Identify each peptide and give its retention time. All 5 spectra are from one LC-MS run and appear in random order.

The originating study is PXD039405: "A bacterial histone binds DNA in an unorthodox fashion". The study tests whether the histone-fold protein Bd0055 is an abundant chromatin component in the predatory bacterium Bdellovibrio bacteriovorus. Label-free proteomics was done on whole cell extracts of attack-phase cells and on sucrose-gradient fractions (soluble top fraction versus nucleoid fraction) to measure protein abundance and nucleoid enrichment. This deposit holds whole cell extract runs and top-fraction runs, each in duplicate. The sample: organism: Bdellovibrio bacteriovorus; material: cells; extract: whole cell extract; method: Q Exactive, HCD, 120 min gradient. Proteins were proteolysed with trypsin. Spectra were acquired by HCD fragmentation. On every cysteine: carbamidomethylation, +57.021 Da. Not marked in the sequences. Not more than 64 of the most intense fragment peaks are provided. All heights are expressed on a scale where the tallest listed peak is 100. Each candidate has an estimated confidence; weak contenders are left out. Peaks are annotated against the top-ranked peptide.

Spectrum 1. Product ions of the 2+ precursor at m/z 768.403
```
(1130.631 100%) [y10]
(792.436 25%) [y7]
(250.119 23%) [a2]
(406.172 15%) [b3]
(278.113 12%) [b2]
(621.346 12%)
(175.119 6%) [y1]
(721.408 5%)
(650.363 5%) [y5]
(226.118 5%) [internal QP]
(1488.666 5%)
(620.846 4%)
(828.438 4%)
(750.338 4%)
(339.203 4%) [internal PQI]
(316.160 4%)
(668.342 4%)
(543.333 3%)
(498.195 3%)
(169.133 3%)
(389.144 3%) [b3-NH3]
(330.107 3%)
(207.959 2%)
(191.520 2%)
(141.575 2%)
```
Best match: NYQPQIAAQALYR - 99%
RT (min): 93.6

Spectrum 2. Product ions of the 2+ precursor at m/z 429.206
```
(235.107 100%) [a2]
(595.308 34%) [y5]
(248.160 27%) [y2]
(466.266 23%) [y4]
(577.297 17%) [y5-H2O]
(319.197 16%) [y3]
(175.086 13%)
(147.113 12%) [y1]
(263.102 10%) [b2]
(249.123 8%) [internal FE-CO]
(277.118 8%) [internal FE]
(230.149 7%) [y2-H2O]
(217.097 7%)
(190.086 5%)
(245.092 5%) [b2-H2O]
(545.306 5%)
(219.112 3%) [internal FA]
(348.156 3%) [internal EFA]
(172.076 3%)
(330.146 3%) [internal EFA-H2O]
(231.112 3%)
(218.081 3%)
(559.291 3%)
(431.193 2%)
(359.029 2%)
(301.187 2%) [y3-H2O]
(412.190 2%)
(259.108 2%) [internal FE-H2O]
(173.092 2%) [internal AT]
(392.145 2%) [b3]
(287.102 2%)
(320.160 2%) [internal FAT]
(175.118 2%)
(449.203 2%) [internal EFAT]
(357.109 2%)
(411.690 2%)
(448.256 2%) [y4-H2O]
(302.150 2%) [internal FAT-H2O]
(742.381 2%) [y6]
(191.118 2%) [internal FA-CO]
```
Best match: DFEFATK - 99%
RT (min): 85.1

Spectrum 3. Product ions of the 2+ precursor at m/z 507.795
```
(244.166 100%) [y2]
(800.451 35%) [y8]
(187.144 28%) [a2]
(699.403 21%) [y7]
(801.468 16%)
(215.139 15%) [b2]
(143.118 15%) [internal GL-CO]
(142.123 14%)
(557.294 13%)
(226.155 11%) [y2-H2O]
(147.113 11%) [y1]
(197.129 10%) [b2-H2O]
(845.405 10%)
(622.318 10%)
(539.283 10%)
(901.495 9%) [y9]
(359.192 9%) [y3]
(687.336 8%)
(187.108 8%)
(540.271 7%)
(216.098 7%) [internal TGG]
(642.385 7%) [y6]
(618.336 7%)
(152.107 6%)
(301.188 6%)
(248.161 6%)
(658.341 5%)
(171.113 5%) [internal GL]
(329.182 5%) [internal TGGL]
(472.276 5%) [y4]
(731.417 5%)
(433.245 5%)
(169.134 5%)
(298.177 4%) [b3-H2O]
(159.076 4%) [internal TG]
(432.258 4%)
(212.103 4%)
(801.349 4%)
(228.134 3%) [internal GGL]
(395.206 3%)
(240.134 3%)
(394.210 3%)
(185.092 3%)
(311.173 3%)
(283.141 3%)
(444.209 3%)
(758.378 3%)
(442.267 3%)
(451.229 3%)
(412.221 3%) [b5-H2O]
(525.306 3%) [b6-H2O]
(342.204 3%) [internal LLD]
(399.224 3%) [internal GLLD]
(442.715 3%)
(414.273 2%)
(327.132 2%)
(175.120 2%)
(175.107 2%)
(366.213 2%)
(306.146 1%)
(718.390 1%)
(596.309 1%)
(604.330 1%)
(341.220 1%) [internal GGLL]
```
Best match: LTTGGLLDPK - 99%
RT (min): 80.4

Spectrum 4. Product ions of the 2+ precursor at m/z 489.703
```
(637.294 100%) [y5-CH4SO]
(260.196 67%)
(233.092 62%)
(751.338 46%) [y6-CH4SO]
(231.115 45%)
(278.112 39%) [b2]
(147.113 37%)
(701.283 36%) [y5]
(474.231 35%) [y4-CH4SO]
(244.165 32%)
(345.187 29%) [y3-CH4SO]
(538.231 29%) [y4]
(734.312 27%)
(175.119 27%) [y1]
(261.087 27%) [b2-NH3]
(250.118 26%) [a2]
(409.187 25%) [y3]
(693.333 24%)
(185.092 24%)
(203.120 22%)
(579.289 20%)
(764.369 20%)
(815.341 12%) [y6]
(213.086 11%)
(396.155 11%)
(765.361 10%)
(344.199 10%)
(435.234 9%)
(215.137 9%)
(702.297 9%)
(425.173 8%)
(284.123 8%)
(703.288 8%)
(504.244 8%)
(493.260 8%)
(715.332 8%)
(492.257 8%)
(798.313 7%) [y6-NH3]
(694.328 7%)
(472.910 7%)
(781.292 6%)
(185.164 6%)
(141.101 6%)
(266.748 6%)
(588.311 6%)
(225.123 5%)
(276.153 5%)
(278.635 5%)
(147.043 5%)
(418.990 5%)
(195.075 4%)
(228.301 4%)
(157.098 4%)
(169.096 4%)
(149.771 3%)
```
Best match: YNYESM[Oxidation]R - 99%
RT (min): 41.4

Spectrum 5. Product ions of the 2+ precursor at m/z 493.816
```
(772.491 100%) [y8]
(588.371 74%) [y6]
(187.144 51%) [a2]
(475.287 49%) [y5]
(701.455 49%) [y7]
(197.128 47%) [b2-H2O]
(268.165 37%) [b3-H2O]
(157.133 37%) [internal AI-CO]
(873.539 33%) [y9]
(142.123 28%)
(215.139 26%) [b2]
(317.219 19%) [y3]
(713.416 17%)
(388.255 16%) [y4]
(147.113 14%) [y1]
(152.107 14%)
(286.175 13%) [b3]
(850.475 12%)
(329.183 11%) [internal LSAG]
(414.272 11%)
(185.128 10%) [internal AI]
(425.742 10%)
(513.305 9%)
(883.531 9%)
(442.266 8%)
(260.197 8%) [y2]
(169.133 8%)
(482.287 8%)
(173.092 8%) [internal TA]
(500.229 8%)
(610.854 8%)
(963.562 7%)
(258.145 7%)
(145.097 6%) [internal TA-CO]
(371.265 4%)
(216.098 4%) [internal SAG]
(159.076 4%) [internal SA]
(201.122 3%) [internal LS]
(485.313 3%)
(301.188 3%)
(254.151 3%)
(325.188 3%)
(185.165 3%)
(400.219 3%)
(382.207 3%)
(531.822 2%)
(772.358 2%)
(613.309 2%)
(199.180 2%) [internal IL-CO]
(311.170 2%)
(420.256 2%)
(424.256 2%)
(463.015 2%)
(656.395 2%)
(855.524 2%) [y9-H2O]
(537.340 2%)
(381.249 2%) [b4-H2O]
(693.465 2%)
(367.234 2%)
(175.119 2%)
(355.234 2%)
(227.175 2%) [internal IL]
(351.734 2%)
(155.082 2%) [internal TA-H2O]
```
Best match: LTAILSAGLK - 99%
RT (min): 92.6